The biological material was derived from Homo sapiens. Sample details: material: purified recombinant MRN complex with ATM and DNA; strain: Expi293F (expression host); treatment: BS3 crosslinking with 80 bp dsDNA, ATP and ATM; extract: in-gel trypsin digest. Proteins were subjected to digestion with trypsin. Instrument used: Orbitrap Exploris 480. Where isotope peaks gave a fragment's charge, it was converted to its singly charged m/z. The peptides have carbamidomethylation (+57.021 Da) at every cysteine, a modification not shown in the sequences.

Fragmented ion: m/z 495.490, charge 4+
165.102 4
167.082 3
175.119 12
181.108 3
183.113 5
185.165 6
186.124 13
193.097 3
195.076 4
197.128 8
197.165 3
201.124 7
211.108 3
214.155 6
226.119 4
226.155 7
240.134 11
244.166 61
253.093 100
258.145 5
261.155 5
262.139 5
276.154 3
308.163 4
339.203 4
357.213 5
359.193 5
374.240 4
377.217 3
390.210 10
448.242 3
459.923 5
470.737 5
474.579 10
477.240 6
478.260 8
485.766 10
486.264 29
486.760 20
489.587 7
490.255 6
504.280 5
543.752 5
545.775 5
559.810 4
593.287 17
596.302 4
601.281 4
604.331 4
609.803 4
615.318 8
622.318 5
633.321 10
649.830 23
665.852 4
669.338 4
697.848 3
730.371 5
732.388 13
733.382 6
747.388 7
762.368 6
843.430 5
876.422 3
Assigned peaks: y1 = 175.119, y5^2 = 308.163, b3-H2O = 339.203, b3 = 357.213, y3 = 377.217, y4 = 478.260, y8^2 = 490.255, y9-NH3^2 = 545.775, b5-H2O = 596.302, y10-NH3^2 = 601.281, y10^2 = 609.803, y5 = 615.318
Top hit: KLDQEM(ox)E(-h2o)QLNHHTTTR (doubtful, 25%); or KLDQE(-h2o)M(ox)EQLNHHTTTR (doubtful, 10%)
The doubt is over which residue is modified.
Observed mass: 1977.931 Da